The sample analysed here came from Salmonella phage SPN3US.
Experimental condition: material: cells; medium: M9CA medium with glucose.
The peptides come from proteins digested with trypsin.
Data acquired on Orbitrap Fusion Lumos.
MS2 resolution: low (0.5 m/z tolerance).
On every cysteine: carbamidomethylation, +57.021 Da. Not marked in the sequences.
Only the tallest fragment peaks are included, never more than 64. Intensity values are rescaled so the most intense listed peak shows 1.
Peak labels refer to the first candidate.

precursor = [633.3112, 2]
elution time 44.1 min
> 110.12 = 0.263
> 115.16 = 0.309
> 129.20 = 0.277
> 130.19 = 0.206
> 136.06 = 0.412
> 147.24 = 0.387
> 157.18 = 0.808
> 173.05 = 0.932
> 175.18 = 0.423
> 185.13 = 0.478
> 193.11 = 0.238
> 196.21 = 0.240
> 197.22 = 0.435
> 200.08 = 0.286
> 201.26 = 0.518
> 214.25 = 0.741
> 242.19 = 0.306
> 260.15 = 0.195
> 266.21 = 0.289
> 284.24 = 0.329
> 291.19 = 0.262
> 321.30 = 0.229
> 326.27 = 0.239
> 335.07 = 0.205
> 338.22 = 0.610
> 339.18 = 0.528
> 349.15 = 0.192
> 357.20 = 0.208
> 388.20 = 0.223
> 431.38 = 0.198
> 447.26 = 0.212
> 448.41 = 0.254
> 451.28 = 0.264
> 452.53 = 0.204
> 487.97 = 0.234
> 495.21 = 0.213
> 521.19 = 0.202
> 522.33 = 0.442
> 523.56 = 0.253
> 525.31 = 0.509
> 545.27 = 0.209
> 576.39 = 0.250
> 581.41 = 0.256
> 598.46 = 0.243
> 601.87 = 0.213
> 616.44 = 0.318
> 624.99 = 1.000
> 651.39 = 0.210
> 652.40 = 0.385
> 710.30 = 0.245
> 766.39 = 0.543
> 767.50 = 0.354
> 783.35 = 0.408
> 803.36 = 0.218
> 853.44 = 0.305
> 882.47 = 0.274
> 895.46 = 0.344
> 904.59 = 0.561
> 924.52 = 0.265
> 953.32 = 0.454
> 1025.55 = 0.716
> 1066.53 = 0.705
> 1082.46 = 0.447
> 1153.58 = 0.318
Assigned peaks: 175.18 y1+; 338.22 y2+; 451.28 y3+; 522.33 y4+; 651.39 y5+; 326.27 y5++; 766.39 y6+; 201.26 b2+; 157.18 y1-H2O+; 173.05 a2+; 136.06 Y immonium
Likeliest peptide: LSGNQDEALYR
Confidence: 0.50
Alternatives: LSGNQDEAIYR 0.50
The I/L forms fit the peaks equally well.
Neutral mass: 1264.608 Da